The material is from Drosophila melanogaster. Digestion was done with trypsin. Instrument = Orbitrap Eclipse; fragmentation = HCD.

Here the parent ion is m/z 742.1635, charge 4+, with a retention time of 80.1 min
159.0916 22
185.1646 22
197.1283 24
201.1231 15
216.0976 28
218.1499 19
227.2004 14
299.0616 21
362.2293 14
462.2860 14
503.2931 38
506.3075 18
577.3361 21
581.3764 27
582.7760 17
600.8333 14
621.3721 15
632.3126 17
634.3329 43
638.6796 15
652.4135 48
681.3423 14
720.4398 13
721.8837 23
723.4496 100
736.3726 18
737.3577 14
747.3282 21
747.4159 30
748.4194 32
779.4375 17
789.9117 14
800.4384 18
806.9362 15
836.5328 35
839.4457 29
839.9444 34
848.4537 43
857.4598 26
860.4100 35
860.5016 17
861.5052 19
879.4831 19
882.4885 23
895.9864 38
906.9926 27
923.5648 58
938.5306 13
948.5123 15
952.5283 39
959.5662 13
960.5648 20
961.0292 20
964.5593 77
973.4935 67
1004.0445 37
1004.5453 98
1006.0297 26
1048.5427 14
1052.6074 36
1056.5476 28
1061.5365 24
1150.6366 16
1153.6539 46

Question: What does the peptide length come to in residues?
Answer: Residues: 27.

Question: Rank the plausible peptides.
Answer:
1. KAC[+57.0215]NC[+57.0215]LLLKVNQIGTVTESIAAHLLAK - 99%

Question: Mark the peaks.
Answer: 723.4496 -> y7; 973.4935 -> b8; 923.5648 -> y9; 652.4135 -> y6; 1153.6539 -> y11; 848.4537 -> b15-18^2; 1052.6074 -> y10; 860.4100 -> b7; 836.5328 -> y8; 1056.5476 -> b19-18^2; 906.9926 -> b16^2; 581.3764 -> y5; 857.4598 -> b15^2; 721.8837 -> b12^2; 747.3282 -> b6; 577.3361 -> y11^2; 218.1499 -> y2; 948.5123 -> b17-18^2; 638.6796 -> b17^3; 201.1231 -> y2-17; 806.9362 -> b14^2; 362.2293 -> y7^2; 462.2860 -> y9^2; 600.8333 -> b10^2
Looks chimeric with: SQSYDNIRQAVVILMGSLAR/3 at m/z 741.06, with 216.0976 -> b2; 503.2931 -> y5; 634.3329 -> y6; 747.4159 -> y7; 860.5016 -> y8; 959.5662 -> y9